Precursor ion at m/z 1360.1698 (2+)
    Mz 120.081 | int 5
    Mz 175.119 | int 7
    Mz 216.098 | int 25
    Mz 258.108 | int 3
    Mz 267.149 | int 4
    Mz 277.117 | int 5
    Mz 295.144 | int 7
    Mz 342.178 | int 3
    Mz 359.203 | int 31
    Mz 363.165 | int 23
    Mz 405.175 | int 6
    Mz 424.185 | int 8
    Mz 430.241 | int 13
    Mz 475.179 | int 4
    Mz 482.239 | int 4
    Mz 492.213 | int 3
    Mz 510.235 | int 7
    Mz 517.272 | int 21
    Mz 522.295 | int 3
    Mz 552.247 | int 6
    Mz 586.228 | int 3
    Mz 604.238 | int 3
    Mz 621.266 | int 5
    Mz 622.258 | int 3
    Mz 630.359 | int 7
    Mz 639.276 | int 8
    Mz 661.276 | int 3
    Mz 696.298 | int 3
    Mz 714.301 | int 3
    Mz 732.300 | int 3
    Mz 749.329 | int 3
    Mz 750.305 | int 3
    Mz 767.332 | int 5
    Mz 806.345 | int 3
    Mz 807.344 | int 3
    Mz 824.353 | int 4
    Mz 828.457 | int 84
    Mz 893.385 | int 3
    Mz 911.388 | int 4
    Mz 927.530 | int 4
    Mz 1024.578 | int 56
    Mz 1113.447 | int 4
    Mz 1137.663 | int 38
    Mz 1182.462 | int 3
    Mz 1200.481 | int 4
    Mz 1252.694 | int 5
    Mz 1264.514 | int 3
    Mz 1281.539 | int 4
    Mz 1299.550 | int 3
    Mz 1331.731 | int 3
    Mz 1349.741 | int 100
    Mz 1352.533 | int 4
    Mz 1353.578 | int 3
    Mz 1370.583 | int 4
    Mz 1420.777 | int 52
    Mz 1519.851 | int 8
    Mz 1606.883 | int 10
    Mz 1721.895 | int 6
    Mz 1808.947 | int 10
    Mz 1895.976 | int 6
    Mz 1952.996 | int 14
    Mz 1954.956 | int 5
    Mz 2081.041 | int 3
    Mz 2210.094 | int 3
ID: SQFFEQGSSDSVAPDLPVPTLSAPSR
How sure: 90%
Modifications: none | Molecular formula: C119H183N31O42 | Calculated monoisotopic mass: 2718.3137 Da | Precursor mass error: +4.2 ppm | Share of listed intensity explained: 93% | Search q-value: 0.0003 | From protein: LIM domain only 7 (Lmo7, E9PYF4) | Position in protein: 1191-1216 | Protein's organism: Mus musculus | Neutral mass: 2718.325 Da | Order not shown by the fragments: S1-Q2, P19-T20, P24-S25
Interpreted peaks: 175.119 (y1) | 359.203 (y3) | 430.241 (y4) | 517.272 (y5) | 630.359 (y6) | 828.457 (y8) | 927.530 (y9) | 1024.578 (y10) | 1137.663 (y11) | 1252.694 (y12) | 1349.741 (y13) | 1420.777 (y14) | 1519.851 (y15) | 1606.883 (y16) | 1721.895 (y17) | 1808.947 (y18) | 1895.976 (y19) | 1952.996 (y20) | 2081.041 (y21) | 2210.094 (y22) | 216.098 (b2) | 363.165 (b3) | 510.235 (b4) | 639.276 (b5) | 767.332 (b6) | 824.353 (b7) | 911.388 (b8) | 1113.447 (b10) | 1200.481 (b11) | 1299.550 (b12) | 1370.583 (b13) | 342.178 (y3-17) | 1331.731 (y13-18) | 621.266 (b5-18) | 749.329 (b6-18) | 750.305 (b6-17) | 806.345 (b7-18) | 893.385 (b8-18) | 1182.462 (b11-18) | 1281.539 (b12-18) | 482.239 (a4) | 258.108 (internal EQ) | 267.149 (internal FF-28) | 277.117 (internal FE) | 295.144 (internal FF) | 405.175 (internal FEQ) | 424.185 (internal FFE) | 522.295 (internal PDLPV) | 552.247 (internal QFFE) | 120.081 (immonium F)

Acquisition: The sample originates from Mus musculus. Protease used: trypsin. Data acquired on Q Exactive.